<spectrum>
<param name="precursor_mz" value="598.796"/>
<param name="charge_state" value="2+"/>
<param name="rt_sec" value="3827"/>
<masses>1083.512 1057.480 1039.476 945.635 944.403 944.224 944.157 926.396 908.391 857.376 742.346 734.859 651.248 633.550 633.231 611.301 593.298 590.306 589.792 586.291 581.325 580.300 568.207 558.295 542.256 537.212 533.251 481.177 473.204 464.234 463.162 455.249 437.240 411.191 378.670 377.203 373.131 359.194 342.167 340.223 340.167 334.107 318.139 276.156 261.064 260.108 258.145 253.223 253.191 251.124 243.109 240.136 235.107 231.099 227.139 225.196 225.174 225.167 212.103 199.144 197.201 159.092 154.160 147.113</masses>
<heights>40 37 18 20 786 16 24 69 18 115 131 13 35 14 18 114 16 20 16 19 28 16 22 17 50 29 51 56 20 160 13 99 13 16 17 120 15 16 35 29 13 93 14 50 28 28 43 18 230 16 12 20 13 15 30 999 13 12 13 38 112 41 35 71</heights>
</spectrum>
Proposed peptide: [Delta:H(2)C(2)]-ILSDMFSTEK
Confidence: 80%
Not ruled out: none
Explained peaks:
* 147.113 = y_1 +K
* 276.156 = y_2 +E
* 377.203 = y_3 +T
* 464.234 = y_4 +S
* 611.301 = y_5 +F
* 742.346 = y_6 +M
* 857.376 = y_7 +D
* 944.403 = y_8 +S
* 1057.480 = y_9 +L
* 253.191 = b_2 +[Delta:H(2)C(2)]-IL
* 340.223 = b_3 +S
* 455.249 = b_4 +D
* 586.291 = b_5 +M
* 258.145 = y_2-18
* 359.194 = y_3-18
* 593.298 = y_5-18
* 926.396 = y_8-18
* 1039.476 = y_9-18
* 437.240 = b_4-18
* 225.196 = a_2
* 558.295 = a_5
* 589.792 = parent-18^2
* 231.099 = internal TE
* 235.107 = internal FS
* 334.107 = internal SDM
* 481.177 = internal SDMF

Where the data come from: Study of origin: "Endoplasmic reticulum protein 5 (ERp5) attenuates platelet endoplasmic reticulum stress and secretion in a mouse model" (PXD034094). Species sampled: Mus musculus. Sample details: genotype: wild type; material: platelet releasate; treatment: thrombin 0.5 U/ml; time: 5 min; sex: male. Proteins were proteolysed with trypsin. These are HCD spectra acquired on Q Exactive HF.